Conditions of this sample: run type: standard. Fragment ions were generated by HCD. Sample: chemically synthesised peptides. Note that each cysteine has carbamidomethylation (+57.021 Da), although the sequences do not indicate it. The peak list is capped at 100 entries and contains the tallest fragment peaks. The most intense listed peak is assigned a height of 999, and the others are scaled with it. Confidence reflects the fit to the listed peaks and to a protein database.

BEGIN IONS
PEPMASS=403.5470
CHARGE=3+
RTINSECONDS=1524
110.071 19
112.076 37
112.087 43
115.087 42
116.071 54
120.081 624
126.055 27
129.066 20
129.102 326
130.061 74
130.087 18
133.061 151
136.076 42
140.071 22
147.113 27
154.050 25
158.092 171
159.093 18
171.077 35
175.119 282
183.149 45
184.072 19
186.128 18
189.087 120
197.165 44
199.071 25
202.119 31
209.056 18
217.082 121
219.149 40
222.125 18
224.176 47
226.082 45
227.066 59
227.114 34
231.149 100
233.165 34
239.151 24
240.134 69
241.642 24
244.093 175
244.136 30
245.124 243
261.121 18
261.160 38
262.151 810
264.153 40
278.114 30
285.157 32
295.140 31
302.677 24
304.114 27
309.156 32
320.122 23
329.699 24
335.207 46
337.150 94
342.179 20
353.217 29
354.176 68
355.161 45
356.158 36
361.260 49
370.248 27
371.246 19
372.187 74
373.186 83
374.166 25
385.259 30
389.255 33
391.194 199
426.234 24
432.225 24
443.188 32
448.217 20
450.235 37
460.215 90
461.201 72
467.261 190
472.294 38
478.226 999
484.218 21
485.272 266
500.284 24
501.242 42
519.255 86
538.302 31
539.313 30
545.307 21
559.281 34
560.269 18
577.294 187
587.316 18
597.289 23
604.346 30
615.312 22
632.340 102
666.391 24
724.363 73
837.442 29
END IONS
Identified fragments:
y1 175.119
y2 262.151
y3 391.194
y4 478.226
y5 577.294
y6 724.363
y7 837.442
b2 244.093
b3 372.187
b4 485.272
b5 632.340
y1-NH3 158.092
y2-NH3 245.124
y3-H2O 373.186
y3-NH3 374.166
y4-H2O 460.215
y4-NH3 461.201
y5-H2O 559.281
y5-NH3 560.269
y9-H2O^2+ 538.302
b2-H2O 226.082
b2-NH3 227.066
b3-H2O 354.176
b3-NH3 355.161
b4-H2O 467.261
b5-NH3 615.312
a5 604.346
internal SE-CO 189.087
internal SE-H2O 199.071
internal SE 217.082
internal LF-CO 233.165
internal LF 261.160
internal SES 304.114
internal QKL 370.248
internal KLF 389.255
R-NH3 immonium 112.087
F immonium 120.081
Proposed peptide: DQKLFVSESR
Certainty: 0.99
Next best: none
Modifications: none
Calculated monoisotopic mass: 1207.6197 Da
Precursor error: -0.4 ppm
Intensity explained: 68%
Cleavages seen: 8 of 9
Observed mass: 1207.619 Da
Order not fixed by the main ion series: D1-Q2